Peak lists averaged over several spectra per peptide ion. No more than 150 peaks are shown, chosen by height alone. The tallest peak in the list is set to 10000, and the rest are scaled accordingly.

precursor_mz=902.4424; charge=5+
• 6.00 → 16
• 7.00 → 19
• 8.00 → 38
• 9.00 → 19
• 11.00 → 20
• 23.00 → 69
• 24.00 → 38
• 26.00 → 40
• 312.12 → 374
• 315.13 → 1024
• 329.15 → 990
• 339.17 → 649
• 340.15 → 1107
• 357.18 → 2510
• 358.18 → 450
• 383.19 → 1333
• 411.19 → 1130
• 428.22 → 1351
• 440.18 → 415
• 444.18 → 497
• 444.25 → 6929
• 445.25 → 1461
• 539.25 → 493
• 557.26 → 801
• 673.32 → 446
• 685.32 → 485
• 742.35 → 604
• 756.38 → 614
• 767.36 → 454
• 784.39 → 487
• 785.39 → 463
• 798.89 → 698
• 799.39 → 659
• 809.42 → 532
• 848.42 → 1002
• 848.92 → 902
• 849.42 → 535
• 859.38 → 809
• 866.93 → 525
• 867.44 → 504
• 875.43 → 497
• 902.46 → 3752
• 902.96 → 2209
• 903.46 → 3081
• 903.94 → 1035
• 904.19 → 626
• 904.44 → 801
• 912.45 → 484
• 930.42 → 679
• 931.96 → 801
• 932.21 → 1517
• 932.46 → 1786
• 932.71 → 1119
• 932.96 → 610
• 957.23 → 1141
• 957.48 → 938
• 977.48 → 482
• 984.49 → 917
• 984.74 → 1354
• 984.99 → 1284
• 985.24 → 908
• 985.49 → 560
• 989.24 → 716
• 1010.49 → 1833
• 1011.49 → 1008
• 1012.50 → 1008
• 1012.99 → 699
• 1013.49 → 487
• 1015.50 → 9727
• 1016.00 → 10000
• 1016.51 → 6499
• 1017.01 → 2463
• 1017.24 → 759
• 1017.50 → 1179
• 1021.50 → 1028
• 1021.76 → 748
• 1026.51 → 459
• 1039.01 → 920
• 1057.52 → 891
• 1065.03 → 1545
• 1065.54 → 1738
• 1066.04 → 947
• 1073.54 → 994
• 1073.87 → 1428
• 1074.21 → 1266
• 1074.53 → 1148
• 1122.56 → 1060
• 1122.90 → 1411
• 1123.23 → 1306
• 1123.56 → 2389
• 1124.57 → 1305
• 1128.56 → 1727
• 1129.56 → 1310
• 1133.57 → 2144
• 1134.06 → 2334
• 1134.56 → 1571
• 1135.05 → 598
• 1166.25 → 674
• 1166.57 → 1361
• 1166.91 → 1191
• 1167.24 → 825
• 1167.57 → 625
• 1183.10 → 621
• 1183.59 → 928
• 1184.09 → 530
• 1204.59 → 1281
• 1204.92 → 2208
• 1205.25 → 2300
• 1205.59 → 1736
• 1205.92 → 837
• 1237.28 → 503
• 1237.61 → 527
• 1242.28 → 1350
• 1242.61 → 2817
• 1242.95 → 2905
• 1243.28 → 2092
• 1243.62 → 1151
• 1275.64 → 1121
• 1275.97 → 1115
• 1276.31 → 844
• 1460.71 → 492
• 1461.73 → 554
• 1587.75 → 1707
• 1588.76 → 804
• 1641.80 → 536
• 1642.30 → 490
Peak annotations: 444.25 y4, 673.32 y6, 859.38 y8, 930.42 y9, 1461.73 y14, 809.42 y15^2, 866.93 y16^2, 1015.50 y19^2, 1065.03 y20^2, 1133.57 y21^2, 1183.10 y22^2, 1073.54 y30^3, 1122.56 y31^3, 1166.25 y32^3, 1204.59 y33^3, 1242.28 y34^3, 357.18 b3, 428.22 b4, 557.26 b5, 685.32 b6, 784.39 b7, 1012.50 b9, 339.17 b3-H2O, 340.15 b3-NH3, 411.19 b4-NH3, 539.25 b5-H2O, 767.36 b7-NH3, 902.46 precursor^5, 315.13 NEA internal, 329.15 AEQ internal, 444.18 NEAE internal, 358.18 b3 iso1, 445.25 y4 iso1, 785.39 b7 iso1, 867.44 y16^2 iso1, 1013.49 b9 iso1, 1016.00 y19^2 iso1, 1016.51 y19^2 iso2, 1017.01 y19^2 iso3, 1065.54 y20^2 iso1, 1066.04 y20^2 iso2, 1073.87 y30^3 iso1, 1074.21 y30^3 iso2, 1074.53 y30^3 iso3, 1122.90 y31^3 iso1, 1123.23 y31^3 iso2, 1123.56 y31^3 iso3, 1134.06 y21^2 iso1, 1134.56 y21^2 iso2, 1135.05 y21^2 iso3, 1166.57 y32^3 iso1, 1166.91 y32^3 iso2, 1167.24 y32^3 iso3, 1183.59 y22^2 iso1, 1184.09 y22^2 iso2, 1204.92 y33^3 iso1, 1205.25 y33^3 iso2, 1205.59 y33^3 iso3, 1242.61 y34^3 iso1, 1242.95 y34^3 iso2, 1243.28 y34^3 iso3
Best match: LNEAEQVLDMFGDHFGLNIVHVPAEDRFLSALAGENDPEAK
ID confidence: 99%
PTMs: none; Formula: C199H303N53O65S; Explained intensity: 65%; Species: Escherichia coli

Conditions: Sample organism: Escherichia coli. Tandem mass spectra were obtained by HCD.